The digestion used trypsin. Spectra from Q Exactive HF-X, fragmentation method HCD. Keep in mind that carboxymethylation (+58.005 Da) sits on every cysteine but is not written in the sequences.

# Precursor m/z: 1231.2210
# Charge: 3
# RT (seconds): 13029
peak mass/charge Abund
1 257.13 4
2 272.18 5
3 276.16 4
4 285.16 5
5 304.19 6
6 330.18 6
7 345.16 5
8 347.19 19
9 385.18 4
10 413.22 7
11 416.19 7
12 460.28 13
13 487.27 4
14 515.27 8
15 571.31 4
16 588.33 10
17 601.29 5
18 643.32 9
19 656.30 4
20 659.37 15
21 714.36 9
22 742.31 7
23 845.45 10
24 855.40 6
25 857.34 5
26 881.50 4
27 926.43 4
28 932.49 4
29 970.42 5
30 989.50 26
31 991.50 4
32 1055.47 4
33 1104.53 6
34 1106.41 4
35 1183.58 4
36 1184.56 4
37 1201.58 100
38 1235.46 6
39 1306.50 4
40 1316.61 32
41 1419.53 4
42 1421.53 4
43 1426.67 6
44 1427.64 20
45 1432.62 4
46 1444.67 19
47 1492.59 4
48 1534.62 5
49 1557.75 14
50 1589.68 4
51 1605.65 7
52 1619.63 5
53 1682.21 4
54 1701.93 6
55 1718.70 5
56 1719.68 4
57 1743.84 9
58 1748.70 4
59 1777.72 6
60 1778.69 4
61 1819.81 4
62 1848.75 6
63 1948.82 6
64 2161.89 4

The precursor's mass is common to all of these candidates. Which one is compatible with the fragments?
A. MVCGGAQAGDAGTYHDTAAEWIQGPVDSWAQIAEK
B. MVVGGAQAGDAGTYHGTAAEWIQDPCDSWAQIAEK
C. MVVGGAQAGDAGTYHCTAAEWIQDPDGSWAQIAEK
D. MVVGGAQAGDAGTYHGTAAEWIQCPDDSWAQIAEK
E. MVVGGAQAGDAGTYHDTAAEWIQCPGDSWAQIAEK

C fits best.

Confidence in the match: confident
Peak identities: 1201.58 is y11 | 1316.61 is y12 | 989.50 is y9 | 1427.64 is y13-NH3 | 1444.67 is y13 | 347.19 is y3 | 659.37 is y6 | 1557.75 is y14 | 460.28 is y4 | 588.33 is y5 | 845.45 is y7 | 714.36 is b8 | 1743.84 is y15 | 643.32 is b7 | 515.27 is b6 | 1948.82 is b20 | 1104.53 is y10 | 1426.67 is y13-H2O | 330.18 is b3 | 285.16 is VGGA internal | 601.29 is y11 2+ | 345.16 is SWA internal | 276.16 is y2 | 571.31 is y5-NH3 | 487.27 is a6 | 932.49 is y8 | 1184.56 is y11-NH3